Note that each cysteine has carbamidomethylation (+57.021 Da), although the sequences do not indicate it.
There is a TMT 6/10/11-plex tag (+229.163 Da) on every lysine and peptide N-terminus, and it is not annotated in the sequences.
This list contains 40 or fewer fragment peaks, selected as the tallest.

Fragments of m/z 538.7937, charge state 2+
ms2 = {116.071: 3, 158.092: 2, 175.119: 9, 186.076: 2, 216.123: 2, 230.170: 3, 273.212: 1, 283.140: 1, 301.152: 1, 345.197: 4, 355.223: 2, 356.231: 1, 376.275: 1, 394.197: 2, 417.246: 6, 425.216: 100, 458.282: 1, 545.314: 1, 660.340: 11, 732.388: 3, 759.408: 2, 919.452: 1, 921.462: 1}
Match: DISDVE(me)R (90%)
Formula: C42[13C]4H78N11[15N]O17
Precursor mass error: +1.5 ppm
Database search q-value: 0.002
Measured neutral mass: 1075.573 Da
Residues the ladder does not order: none
Marked peaks: 158.092: y1-NH3+ | 175.119: y1+ | 230.170: intact tag | 301.152: y2-NH3+ | 345.197: b1+ | 417.246: y3+ | 458.282: b2+ | 545.314: b3+ | 660.340: b4+ | 732.388: y6+ | 759.408: b5+

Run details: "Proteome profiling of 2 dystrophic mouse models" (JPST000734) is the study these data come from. In terms of species, the sample is from Mus musculus. Experimental condition: strain: C57BL/6 background; material: tibialis anterior muscle; health: mixed: healthy and Duchenne muscular dystrophy models; time: 16 weeks of age; multiplexed genotypes: wild type, mdx, mdx52 (3 mice each); fraction: IEF fraction 19. Proteolysis was carried out with trypsin. Mass spectrometer Q Exactive, fragmentation HCD.